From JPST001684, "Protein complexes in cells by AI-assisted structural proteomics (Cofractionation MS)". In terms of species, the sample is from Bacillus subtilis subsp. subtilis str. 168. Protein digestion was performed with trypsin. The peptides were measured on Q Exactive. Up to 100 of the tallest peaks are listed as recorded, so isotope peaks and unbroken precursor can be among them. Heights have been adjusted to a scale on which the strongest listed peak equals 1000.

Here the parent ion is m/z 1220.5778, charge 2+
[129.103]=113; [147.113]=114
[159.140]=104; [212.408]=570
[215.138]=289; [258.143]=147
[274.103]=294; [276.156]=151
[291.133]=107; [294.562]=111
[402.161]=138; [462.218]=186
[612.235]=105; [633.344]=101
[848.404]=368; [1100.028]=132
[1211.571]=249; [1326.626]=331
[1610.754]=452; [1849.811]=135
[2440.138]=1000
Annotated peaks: y1 = 147.113, y2 = 276.156, y4 = 462.218, y7 = 848.404, y11 = 1326.626, y14 = 1610.754, y1-H2O = 129.103, y2-H2O = 258.143, a2 = 215.138, precursor-H2O^2 = 1211.571, precursor = 2440.138, int(TGD) = 274.103, int(TGDQ) = 402.161
Plausible peptides:
* EITGDQSVNGITYVDRETGEEK (90%)
Modifications: none | Theoretical neutral mass: 2439.1401 Da | Bond coverage: 6 of 21 | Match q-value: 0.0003 | Observed mass: 2439.141 Da